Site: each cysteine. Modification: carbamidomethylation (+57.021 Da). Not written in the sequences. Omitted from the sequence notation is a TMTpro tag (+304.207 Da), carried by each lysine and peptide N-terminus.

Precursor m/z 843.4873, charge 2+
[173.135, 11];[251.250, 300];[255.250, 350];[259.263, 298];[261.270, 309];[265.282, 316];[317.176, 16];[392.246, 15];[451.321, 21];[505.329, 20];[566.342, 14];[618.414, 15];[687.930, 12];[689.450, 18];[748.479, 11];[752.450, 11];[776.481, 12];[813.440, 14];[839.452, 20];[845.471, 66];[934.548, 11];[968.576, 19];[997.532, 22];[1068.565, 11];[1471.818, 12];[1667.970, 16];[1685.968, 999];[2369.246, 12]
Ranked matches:
1. SILASASWDK	fairly confident
Modifications: only the fixed ones
Molecular formula: C64[13C]14H126N14[15N]4O22
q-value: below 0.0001
Precursor neutral mass: 1684.960 Da
Peak labels: b1 392.246 | y1 451.321 | b2 505.329 | y2 566.342 | b3 618.414 | b4 689.450 | b5 776.481 | y4 839.452 | b7 934.548 | y6 997.532 | y7 1068.565 | precursor 1685.968

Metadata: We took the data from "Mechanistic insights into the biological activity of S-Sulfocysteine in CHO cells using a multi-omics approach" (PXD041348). The sample material stems from Cricetulus griseus. Cleavage enzyme: trypsin. These spectra were measured on timsTOF Pro.